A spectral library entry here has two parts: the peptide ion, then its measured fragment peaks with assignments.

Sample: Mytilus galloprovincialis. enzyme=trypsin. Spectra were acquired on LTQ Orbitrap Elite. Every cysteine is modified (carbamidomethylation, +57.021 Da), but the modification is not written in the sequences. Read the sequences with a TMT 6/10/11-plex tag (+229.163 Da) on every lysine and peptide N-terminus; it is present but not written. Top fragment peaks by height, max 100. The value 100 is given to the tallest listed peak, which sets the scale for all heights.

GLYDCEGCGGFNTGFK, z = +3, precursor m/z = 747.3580
m/z:102.0549, intensity:16, annotation:E immonium | m/z:110.0712, intensity:27 | m/z:120.0808, intensity:80, annotation:F immonium | m/z:133.0428, intensity:20, annotation:C(cam) immonium | m/z:136.0756, intensity:27, annotation:Y immonium
m/z:141.1024, intensity:10 | m/z:167.0930, intensity:10 | m/z:167.3993, intensity:7 | m/z:169.0975, intensity:7 | m/z:172.5632, intensity:6
m/z:175.1190, intensity:7 | m/z:177.1026, intensity:11 | m/z:180.3328, intensity:6 | m/z:181.7939, intensity:7 | m/z:186.6362, intensity:7
m/z:189.3544, intensity:8 | m/z:192.4734, intensity:8 | m/z:193.7548, intensity:7 | m/z:198.2350, intensity:7 | m/z:205.4902, intensity:8
m/z:225.7556, intensity:7 | m/z:241.2484, intensity:7 | m/z:248.1801, intensity:22 | m/z:253.2547, intensity:88 | m/z:255.2485, intensity:55
m/z:255.2610, intensity:100 | m/z:257.2549, intensity:54 | m/z:259.2618, intensity:40 | m/z:259.2744, intensity:83 | m/z:267.1493, intensity:8
m/z:287.1913, intensity:10, annotation:b(1) | m/z:300.0760, intensity:9 | m/z:304.6106, intensity:8 | m/z:313.9010, intensity:7 | m/z:327.3584, intensity:9
m/z:372.2823, intensity:15, annotation:a(2) | m/z:373.1506, intensity:8 | m/z:376.2758, intensity:47, annotation:y(1) | m/z:383.6564, intensity:8 | m/z:397.9634, intensity:8
m/z:398.2063, intensity:10 | m/z:400.2765, intensity:25, annotation:b(2) | m/z:405.4937, intensity:9 | m/z:449.9515, intensity:8 | m/z:459.3330, intensity:90
m/z:472.1931, intensity:11 | m/z:501.6759, intensity:12 | m/z:519.2544, intensity:8 | m/z:523.3470, intensity:13, annotation:y(2) | m/z:563.3394, intensity:17, annotation:b(3)
m/z:568.4006, intensity:9 | m/z:580.3651, intensity:31, annotation:y(3) | m/z:584.2725, intensity:9 | m/z:605.1135, intensity:11 | m/z:615.8501, intensity:10
m/z:629.0164, intensity:9 | m/z:671.7230, intensity:9 | m/z:678.3625, intensity:54, annotation:b(4) | m/z:710.9729, intensity:9 | m/z:721.3156, intensity:10
m/z:761.2054, intensity:10 | m/z:802.2220, intensity:10 | m/z:809.3367, intensity:10 | m/z:838.4026, intensity:13, annotation:b(5) | m/z:839.3932, intensity:28
m/z:916.2191, intensity:12 | m/z:939.4460, intensity:15 | m/z:942.7827, intensity:12 | m/z:947.2225, intensity:14 | m/z:979.4712, intensity:13
m/z:1018.1804, intensity:12 | m/z:1045.8208, intensity:16 | m/z:1123.9224, intensity:12 | m/z:1174.2548, intensity:12 | m/z:1227.6963, intensity:12
m/z:1372.2705, intensity:14 | m/z:1394.4812, intensity:13 | m/z:1403.1692, intensity:12 | m/z:1470.9702, intensity:19 | m/z:1592.6431, intensity:14
m/z:1598.9194, intensity:13 | m/z:1840.0155, intensity:18 | m/z:1992.2589, intensity:15
P(correct): 0.99

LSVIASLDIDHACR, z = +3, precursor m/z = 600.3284
m/z:110.0712, intensity:35, annotation:H immonium | m/z:112.0870, intensity:2, annotation:R-NH3 immonium | m/z:116.0705, intensity:3 | m/z:120.0808, intensity:11 | m/z:136.0760, intensity:3
m/z:146.0967, intensity:3 | m/z:157.1337, intensity:2 | m/z:158.0927, intensity:3, annotation:y(1)-NH3 | m/z:159.0767, intensity:2, annotation:AS internal | m/z:159.1131, intensity:2
m/z:173.1286, intensity:12, annotation:SL-CO internal | m/z:175.1194, intensity:14, annotation:y(1) | m/z:181.1088, intensity:4, annotation:HA-CO internal | m/z:186.1537, intensity:2 | m/z:188.1601, intensity:2
m/z:201.1237, intensity:13, annotation:SL internal | m/z:209.1036, intensity:11, annotation:HA internal | m/z:217.1336, intensity:6 | m/z:224.1029, intensity:2 | m/z:229.1190, intensity:4, annotation:LD internal
m/z:230.1705, intensity:21, annotation:cleaved tag | m/z:232.0755, intensity:5, annotation:AC internal | m/z:235.0824, intensity:2 | m/z:236.0675, intensity:2 | m/z:245.1288, intensity:4
m/z:251.2478, intensity:17 | m/z:253.0937, intensity:10, annotation:DH internal | m/z:253.2550, intensity:17 | m/z:254.1507, intensity:2 | m/z:255.2619, intensity:18
m/z:257.2555, intensity:9 | m/z:259.2621, intensity:5 | m/z:259.2751, intensity:20 | m/z:267.1096, intensity:3 | m/z:309.1555, intensity:2
m/z:315.2596, intensity:8, annotation:a(1) | m/z:316.1512, intensity:5, annotation:SLD internal | m/z:318.1233, intensity:5, annotation:y(2)-NH3 | m/z:324.1308, intensity:5, annotation:DHA internal | m/z:335.1498, intensity:11, annotation:y(2)
m/z:343.2548, intensity:16, annotation:b(1) | m/z:348.1689, intensity:2 | m/z:359.1731, intensity:2 | m/z:360.1566, intensity:5 | m/z:366.1779, intensity:2, annotation:IDH internal
m/z:376.2758, intensity:12 | m/z:386.1600, intensity:2 | m/z:389.1612, intensity:4, annotation:y(3)-NH3 | m/z:402.2924, intensity:2, annotation:a(2) | m/z:406.1874, intensity:19, annotation:y(3)
m/z:412.2767, intensity:7, annotation:b(2)-H2O | m/z:426.8955, intensity:2 | m/z:430.2863, intensity:61, annotation:b(2) | m/z:431.0123, intensity:2 | m/z:449.1888, intensity:5
m/z:453.2095, intensity:2 | m/z:475.3448, intensity:6 | m/z:481.2053, intensity:6, annotation:DIDH internal | m/z:483.2146, intensity:3 | m/z:489.1979, intensity:7
m/z:501.3608, intensity:32, annotation:a(3) | m/z:511.3454, intensity:10, annotation:b(3)-H2O | m/z:526.2211, intensity:10, annotation:y(4)-NH3 | m/z:528.3519, intensity:3 | m/z:529.3554, intensity:100, annotation:b(3)
m/z:543.2461, intensity:58, annotation:y(4) | m/z:552.2415, intensity:4 | m/z:589.3871, intensity:6 | m/z:598.2664, intensity:5 | m/z:614.4458, intensity:6, annotation:a(4)
m/z:626.2589, intensity:15 | m/z:641.2477, intensity:8, annotation:y(5)-NH3 | m/z:642.4406, intensity:56, annotation:b(4) | m/z:658.2737, intensity:25, annotation:y(5) | m/z:685.4799, intensity:3, annotation:a(5)
m/z:708.8206, intensity:3 | m/z:713.4767, intensity:29, annotation:b(5) | m/z:725.3289, intensity:4 | m/z:736.4519, intensity:2 | m/z:752.3603, intensity:3
m/z:771.3593, intensity:19, annotation:y(6) | m/z:772.5133, intensity:4, annotation:a(6) | m/z:782.4989, intensity:9, annotation:b(6)-H2O | m/z:796.3782, intensity:2 | m/z:800.5098, intensity:14, annotation:b(6)
m/z:881.5303, intensity:2 | m/z:886.3856, intensity:21, annotation:y(7) | m/z:999.4682, intensity:7, annotation:y(8) | m/z:1028.6189, intensity:8, annotation:b(8) | m/z:1086.4983, intensity:11, annotation:y(9)
m/z:1157.3375, intensity:2 | m/z:1157.5378, intensity:7, annotation:y(10) | m/z:1277.3346, intensity:2 | m/z:1301.5647, intensity:2 | m/z:1361.7158, intensity:2
m/z:1473.8735, intensity:2 | m/z:1499.4724, intensity:2 | m/z:1500.3047, intensity:3 | m/z:1566.0283, intensity:3 | m/z:1690.2217, intensity:2
P(correct): 0.99

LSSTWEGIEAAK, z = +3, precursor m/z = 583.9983
m/z:102.0544, intensity:17, annotation:E immonium | m/z:102.8594, intensity:6 | m/z:110.0710, intensity:44 | m/z:112.4381, intensity:6 | m/z:120.0808, intensity:6
m/z:122.9013, intensity:6 | m/z:132.0806, intensity:6 | m/z:136.0756, intensity:10 | m/z:137.6046, intensity:6 | m/z:138.3069, intensity:6
m/z:141.2668, intensity:7 | m/z:143.1178, intensity:12 | m/z:149.3845, intensity:6 | m/z:159.0917, intensity:48, annotation:W immonium | m/z:159.3268, intensity:6
m/z:162.3145, intensity:6 | m/z:162.3210, intensity:9 | m/z:169.1328, intensity:11 | m/z:185.1644, intensity:7 | m/z:185.8227, intensity:6
m/z:185.8297, intensity:6 | m/z:186.1526, intensity:8 | m/z:188.1148, intensity:6 | m/z:188.9919, intensity:9 | m/z:192.6189, intensity:7
m/z:197.1292, intensity:8 | m/z:201.1051, intensity:13 | m/z:211.8582, intensity:6 | m/z:212.7131, intensity:7 | m/z:224.6933, intensity:7
m/z:229.1016, intensity:11 | m/z:230.1700, intensity:76, annotation:cleaved tag | m/z:230.7799, intensity:7 | m/z:246.4763, intensity:7 | m/z:251.2472, intensity:82
m/z:253.2543, intensity:71 | m/z:255.2490, intensity:37 | m/z:255.2614, intensity:100 | m/z:257.2674, intensity:14 | m/z:283.7016, intensity:6
m/z:285.8237, intensity:6 | m/z:286.8558, intensity:7 | m/z:318.8237, intensity:7 | m/z:340.6815, intensity:7 | m/z:371.8432, intensity:8
m/z:373.8033, intensity:9 | m/z:376.2755, intensity:55, annotation:y(1) | m/z:379.5171, intensity:7 | m/z:385.3265, intensity:8 | m/z:387.6648, intensity:7
m/z:400.2122, intensity:7 | m/z:411.1102, intensity:8 | m/z:447.3129, intensity:16, annotation:y(2) | m/z:449.3391, intensity:7 | m/z:458.0590, intensity:8
m/z:487.8858, intensity:8 | m/z:489.3150, intensity:17, annotation:a(3) | m/z:517.3181, intensity:14, annotation:b(3) | m/z:518.3482, intensity:24, annotation:y(3) | m/z:523.6225, intensity:10
m/z:535.8792, intensity:7 | m/z:547.3397, intensity:63 | m/z:565.3169, intensity:8 | m/z:566.8165, intensity:9, annotation:y(8) 2+ | m/z:572.2962, intensity:8
m/z:580.8376, intensity:9 | m/z:590.3734, intensity:10, annotation:a(4) | m/z:593.1700, intensity:9 | m/z:600.3530, intensity:13, annotation:b(4)-H2O | m/z:618.3662, intensity:46, annotation:b(4)
m/z:646.4091, intensity:15 | m/z:647.3900, intensity:38, annotation:y(4) | m/z:708.1535, intensity:9 | m/z:759.4849, intensity:10 | m/z:802.5225, intensity:10
m/z:804.4402, intensity:20, annotation:b(5) | m/z:829.5101, intensity:9 | m/z:835.4694, intensity:9 | m/z:865.0491, intensity:8 | m/z:890.1093, intensity:10
m/z:913.4878, intensity:11 | m/z:933.4877, intensity:26, annotation:b(6) | m/z:955.2076, intensity:11 | m/z:966.1610, intensity:10 | m/z:979.8101, intensity:10
m/z:990.5063, intensity:40, annotation:b(7) | m/z:1022.4501, intensity:13 | m/z:1022.9227, intensity:11 | m/z:1132.6165, intensity:48, annotation:y(8) | m/z:1174.6171, intensity:11
m/z:1192.8730, intensity:12 | m/z:1204.0498, intensity:16 | m/z:1212.5111, intensity:13 | m/z:1271.2059, intensity:11 | m/z:1365.5720, intensity:13
m/z:1369.7444, intensity:11 | m/z:1434.0657, intensity:13 | m/z:1540.4446, intensity:12 | m/z:1760.7740, intensity:17
P(correct): 0.99